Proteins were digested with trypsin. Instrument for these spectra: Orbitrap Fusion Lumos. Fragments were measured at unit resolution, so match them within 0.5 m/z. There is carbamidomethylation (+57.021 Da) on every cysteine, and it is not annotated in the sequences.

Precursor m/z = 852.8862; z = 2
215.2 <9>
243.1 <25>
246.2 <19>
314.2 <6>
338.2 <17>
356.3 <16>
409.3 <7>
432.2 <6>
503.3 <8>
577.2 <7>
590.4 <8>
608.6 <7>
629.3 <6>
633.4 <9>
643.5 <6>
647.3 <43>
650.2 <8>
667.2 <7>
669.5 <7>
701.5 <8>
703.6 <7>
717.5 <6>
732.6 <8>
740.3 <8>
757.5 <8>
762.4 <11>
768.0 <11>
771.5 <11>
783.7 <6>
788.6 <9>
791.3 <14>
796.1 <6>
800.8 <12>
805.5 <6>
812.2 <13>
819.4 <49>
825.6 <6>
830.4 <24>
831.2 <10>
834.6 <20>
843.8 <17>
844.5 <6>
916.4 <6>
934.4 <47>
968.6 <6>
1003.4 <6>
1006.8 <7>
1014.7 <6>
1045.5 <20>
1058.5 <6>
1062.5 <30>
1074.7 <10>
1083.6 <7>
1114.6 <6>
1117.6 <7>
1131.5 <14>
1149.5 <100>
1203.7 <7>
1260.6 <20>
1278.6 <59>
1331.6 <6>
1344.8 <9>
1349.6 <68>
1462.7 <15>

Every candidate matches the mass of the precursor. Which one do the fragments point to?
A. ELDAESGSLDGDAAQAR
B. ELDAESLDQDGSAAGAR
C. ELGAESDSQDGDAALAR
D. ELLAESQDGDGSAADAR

Candidate D: ELLAESQDGDGSAADAR. Matched b and y ions stand at 9 for A, 6 for B, 7 for C and 20 for D.

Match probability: 99%
Assigned peaks:
a2 215.2
b2 243.1
y2 246.2
b3-H2O 338.2
b3 356.3
b4-H2O 409.3
y4 432.2
y5 503.3
y6 590.4
y7-H2O 629.3
b6 643.5
y7 647.3
y8 762.4
b7 771.5
y16++ 788.6
y9 819.4
precursor-H2O++ 843.8
y10-H2O 916.4
y10 934.4
y11-NH3 1045.5
b10 1058.5
y11 1062.5
y12-H2O 1131.5
y12 1149.5
y13-H2O 1260.6
y13 1278.6
y14-H2O 1331.6
y14 1349.6
y15 1462.7